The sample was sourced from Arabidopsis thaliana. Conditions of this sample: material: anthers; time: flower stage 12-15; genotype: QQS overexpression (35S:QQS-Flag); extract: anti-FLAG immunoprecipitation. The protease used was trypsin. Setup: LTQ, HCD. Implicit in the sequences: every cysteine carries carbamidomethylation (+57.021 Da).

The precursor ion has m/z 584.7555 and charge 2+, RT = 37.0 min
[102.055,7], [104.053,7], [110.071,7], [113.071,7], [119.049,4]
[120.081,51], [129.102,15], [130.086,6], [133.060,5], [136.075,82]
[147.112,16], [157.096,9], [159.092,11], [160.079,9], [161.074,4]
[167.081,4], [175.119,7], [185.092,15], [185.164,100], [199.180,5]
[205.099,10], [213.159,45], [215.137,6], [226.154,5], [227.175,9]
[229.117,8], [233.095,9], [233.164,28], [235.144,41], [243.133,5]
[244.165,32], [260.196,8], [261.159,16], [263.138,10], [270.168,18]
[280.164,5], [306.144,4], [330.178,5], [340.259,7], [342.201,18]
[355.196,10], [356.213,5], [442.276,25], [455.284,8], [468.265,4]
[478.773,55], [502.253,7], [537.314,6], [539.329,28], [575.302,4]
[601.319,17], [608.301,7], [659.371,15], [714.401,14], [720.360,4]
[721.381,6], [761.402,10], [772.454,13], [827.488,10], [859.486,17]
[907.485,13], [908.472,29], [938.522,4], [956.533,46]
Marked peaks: 147.112 -> y1 | 260.196 -> y2 | 720.360 -> y6 | 129.102 -> y1-H2O | 130.086 -> y1-NH3 | 161.074 -> a2 | 102.055 -> immonium E | 104.053 -> immonium M
Top candidate: GMMEMAEELK
Estimated probability: 0.90
Molecular formula: C47H81N11O17S3 | Monoisotopic mass: 1167.4974 Da | Precursor error: -0.8 ppm | Cleavages seen: 3 of 9 | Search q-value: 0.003 | Neutral mass: 1167.496 Da | Residues the ladder does not order: G1-E4, M5-E8
Looks chimeric with: LVELIVEEPK/2 at m/z 584.85, with 213.159 -> b2 | 244.165 -> y2 | 342.201 -> b3 | 455.284 -> b4 | 502.253 -> y4 | 601.319 -> y5 | 714.401 -> y6 | 827.488 -> y7 | 956.533 -> y8